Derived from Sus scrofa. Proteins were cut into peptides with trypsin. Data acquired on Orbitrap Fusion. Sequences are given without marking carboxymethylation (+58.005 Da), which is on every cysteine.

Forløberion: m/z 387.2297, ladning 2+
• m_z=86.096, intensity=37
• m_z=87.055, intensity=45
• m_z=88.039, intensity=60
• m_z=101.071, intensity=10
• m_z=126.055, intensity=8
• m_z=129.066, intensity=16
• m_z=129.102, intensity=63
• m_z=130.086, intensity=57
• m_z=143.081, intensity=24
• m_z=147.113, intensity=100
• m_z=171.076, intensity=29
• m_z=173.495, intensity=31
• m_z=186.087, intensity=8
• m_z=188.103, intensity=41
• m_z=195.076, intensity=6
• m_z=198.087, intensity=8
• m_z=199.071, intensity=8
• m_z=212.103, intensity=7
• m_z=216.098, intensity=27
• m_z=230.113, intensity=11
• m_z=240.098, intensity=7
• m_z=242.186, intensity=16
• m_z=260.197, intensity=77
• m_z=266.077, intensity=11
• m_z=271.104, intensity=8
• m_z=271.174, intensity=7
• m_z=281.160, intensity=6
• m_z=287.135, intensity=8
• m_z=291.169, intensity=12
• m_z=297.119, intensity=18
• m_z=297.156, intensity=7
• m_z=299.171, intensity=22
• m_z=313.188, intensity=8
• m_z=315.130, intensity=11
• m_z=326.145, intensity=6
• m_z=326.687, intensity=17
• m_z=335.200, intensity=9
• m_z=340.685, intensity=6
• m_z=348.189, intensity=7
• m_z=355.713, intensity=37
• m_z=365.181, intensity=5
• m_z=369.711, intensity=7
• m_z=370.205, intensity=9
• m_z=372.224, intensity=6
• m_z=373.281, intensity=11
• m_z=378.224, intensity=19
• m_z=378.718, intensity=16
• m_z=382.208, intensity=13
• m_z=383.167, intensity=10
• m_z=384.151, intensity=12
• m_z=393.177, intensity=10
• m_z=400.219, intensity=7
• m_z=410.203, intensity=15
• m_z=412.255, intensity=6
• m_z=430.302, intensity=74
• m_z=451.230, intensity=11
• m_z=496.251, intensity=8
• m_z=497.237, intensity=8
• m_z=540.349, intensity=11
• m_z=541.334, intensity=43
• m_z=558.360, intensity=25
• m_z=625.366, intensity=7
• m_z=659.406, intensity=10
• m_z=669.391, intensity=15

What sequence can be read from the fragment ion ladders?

Converting the precursor at m/z 387.2297 (2+) to neutral mass gives 772.445 Da.

The y ladder begins at 19.018 (water plus a proton) and is read from the C-terminus:
y1 147.113: +128.095 = K
y2 260.197: +113.084 = L/I
y3 373.281: +113.084 = L/I
y4 430.302: +57.021 = G
y5 558.360: +128.058 = Q
y6 659.406: +101.046 = T
The whole peptide (MH+) lies 114.05 above the last y ion, matching N

The match is NTQGILK (calculated mass 772.444 Da). Telling L from I takes more than these masses.

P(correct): 0.99
Peak annotations:
ion	m/z
y1	147.11
y2	260.20
y4	430.30
y1-18	129.10
y1-17	130.09
a1	87.06
y5-17	541.33
a2	188.10
imm. L/I	86.10
b2	216.10
y5	558.36
int. QGI	299.17
parent-18^2	378.22
parent-17^2	378.72
y2-18	242.19
b4-17	384.15
int. TQ	230.11
y3	373.28
imm. Q	101.07
y6	659.41
b4-18	383.17
b5-18	496.25
int. TQG	287.14
b5-17	497.24
int. QG	186.09
b2-17	199.07
b2-18	198.09
int. TQ-18	212.10
y5-17^2	271.17
int. TQGI	400.22
int. QGIL	412.26
b3-18	326.15